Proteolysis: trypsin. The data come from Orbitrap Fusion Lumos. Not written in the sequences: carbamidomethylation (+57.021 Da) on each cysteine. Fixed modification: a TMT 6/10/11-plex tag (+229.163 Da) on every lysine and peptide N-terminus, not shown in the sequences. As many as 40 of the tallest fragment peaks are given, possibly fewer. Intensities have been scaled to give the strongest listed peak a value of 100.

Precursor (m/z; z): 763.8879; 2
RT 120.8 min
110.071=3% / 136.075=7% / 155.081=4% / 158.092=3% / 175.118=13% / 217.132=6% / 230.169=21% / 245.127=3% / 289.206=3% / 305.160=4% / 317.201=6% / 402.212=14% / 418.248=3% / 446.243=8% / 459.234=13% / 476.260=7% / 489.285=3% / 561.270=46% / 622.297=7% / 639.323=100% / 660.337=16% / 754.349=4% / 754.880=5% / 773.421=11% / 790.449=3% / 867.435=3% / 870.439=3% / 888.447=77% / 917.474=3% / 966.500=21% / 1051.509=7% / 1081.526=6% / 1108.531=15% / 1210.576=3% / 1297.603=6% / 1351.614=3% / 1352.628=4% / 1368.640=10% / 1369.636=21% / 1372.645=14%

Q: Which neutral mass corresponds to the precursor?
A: It is 1525.761 Da, since (m/z − 1.00728) × 2 gives that value.

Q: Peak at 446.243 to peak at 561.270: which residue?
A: Gap: 115.027 | Match: aspartate (D) | Residue mass: 115.027

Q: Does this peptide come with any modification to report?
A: No.

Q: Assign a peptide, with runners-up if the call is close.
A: SEDVLDYGPFR
Estimated probability: 99%
Alternatives: none

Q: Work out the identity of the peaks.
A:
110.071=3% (unknown) / 136.075=7% (imm(Y)) / 155.081=4% (GP internal) / 158.092=3% (y1-NH3) / 175.118=13% (y1) / 217.132=6% (PF-CO internal) / 230.169=21% (whole tag) / 245.127=3% (PF internal) / 289.206=3% (a1) / 305.160=4% (y2-NH3) / 317.201=6% (b1) / 402.212=14% (y3-NH3) / 418.248=3% (a2) / 446.243=8% (b2) / 459.234=13% (y4-NH3) / 476.260=7% (y4) / 489.285=3% (unknown) / 561.270=46% (b3) / 622.297=7% (y5-NH3) / 639.323=100% (y5) / 660.337=16% (b4) / 754.349=4% (y6) / 754.880=5% (p-H2O++) / 773.421=11% (b5) / 790.449=3% (unknown) / 867.435=3% (y7) / 870.439=3% (b6-H2O) / 888.447=77% (b6) / 917.474=3% (unknown) / 966.500=21% (y8) / 1051.509=7% (b7) / 1081.526=6% (y9) / 1108.531=15% (b8) / 1210.576=3% (y10) / 1297.603=6% (unknown) / 1351.614=3% (unknown) / 1352.628=4% (unknown) / 1368.640=10% (unknown) / 1369.636=21% (unknown) / 1372.645=14% (unknown)